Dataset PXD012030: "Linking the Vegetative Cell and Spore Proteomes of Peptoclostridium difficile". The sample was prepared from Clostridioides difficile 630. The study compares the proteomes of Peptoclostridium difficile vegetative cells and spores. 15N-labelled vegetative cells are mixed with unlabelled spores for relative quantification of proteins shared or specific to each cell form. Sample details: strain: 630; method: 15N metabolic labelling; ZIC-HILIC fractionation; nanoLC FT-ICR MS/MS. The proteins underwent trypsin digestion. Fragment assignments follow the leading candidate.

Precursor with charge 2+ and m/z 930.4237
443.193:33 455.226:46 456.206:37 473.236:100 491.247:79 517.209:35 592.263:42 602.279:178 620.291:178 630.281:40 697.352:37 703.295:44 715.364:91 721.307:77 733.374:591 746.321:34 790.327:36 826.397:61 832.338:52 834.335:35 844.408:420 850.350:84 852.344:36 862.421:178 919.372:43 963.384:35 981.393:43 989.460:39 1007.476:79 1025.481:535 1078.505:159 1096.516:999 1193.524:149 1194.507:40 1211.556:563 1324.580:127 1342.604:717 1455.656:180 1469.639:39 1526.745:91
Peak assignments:
* 491.247 = y4
* 620.291 = y5 +E
* 733.374 = y6 +L
* 862.421 = y7 +E
* 1025.481 = y8 +Y
* 1096.516 = y9 +A
* 1211.556 = y10 +D
* 1455.656 = y12 +LM
* 473.236 = y4-H2O
* 602.279 = y5-H2O
* 715.364 = y6-H2O
* 844.408 = y7-H2O
* 1007.476 = y8-H2O
* 1078.505 = y9-H2O
* 1193.524 = y10-H2O
* 1194.507 = y10-NH3
* 1324.580 = y11-H2O
* 746.321 = b7-H2O
Top candidate: FGEALMDAYELEESQK
Match probability: 0.99
Close rivals: none
Mods: none | Molecular formula: C81H122N18O30S | Error: +1.8 ppm | Intensity explained: 73% | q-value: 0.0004 | Residues the ladder does not order: F1-A4, L5-M6, E13-K16